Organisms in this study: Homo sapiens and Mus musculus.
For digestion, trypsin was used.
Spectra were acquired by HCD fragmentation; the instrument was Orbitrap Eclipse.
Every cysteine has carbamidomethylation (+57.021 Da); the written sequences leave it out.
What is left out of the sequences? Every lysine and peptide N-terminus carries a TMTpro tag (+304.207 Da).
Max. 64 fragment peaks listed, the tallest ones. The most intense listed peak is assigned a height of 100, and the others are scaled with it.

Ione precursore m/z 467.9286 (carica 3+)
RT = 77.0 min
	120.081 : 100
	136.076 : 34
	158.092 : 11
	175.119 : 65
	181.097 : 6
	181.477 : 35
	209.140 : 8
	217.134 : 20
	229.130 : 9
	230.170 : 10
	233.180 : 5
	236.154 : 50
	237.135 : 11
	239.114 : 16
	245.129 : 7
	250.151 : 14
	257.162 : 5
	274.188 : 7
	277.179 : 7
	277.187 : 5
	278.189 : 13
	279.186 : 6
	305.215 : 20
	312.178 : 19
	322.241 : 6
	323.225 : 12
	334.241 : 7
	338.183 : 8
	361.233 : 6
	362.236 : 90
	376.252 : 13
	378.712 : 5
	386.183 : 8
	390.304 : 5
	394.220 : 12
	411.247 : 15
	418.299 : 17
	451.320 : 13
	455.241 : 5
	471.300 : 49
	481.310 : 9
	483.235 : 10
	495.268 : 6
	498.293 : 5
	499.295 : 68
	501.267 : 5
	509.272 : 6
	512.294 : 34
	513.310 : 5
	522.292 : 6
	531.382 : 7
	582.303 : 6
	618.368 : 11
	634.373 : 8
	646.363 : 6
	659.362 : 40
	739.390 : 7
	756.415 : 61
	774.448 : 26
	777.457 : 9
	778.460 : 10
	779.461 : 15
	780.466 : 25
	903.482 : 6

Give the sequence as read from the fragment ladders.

From precursor m/z 467.9286 and charge 3+, the neutral mass comes to 1400.764 Da.

y ladder as read from the C-terminus, with water plus a proton (19.018) as the base:
y1 175.119: +156.101 = R
y2 274.188: +99.069 = V
y3 411.247: +137.059 = H
y4 512.294: +101.047 = T
y5 659.362: +147.068 = F
y6 756.415: +97.053 = P
y7 903.482: +147.067 = F
Remaining mass between the last y ion and MH+: 498.29 = a gap consistent with G + H, after taking off the terminal +304.21

b ions, from the N-terminus, starting at a proton (1.007):
b1 362.236: +361.229 = G with the terminal +304.21
b2 499.295: +137.059 = H
b3 646.363: +147.068 = F

Peptide matched to the spectrum: GHFPFTHVR, computed mass 1400.764 Da.

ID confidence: 99%
Labelled peaks: 120.081 -> imm(F) | 362.236 -> b1 | 499.295 -> b2 | 175.119 -> y1 | 756.415 -> y6 | 471.300 -> a2 | 659.362 -> y5 | 512.294 -> y4 | 305.215 -> whole tag | 217.134 -> int(FP-CO) | 239.114 -> int(TH) | 411.247 -> y3 | 250.151 -> b2++ | 394.220 -> y3-NH3 | 618.368 -> a3 | 237.135 -> int(HV) | 158.092 -> y1-NH3 | 483.235 -> int(PFTH) | 386.183 -> int(FTH) | 338.183 -> int(THV) | 209.140 -> int(HV-CO) | 739.390 -> y6-NH3 | 334.241 -> a1 | 274.188 -> y2 | 245.129 -> int(FP) | 582.303 -> int(PFTHV) | 646.363 -> b3 | 903.482 -> y7 | 495.268 -> y4-NH3 | 257.162 -> y2-NH3 | 378.712 -> y6++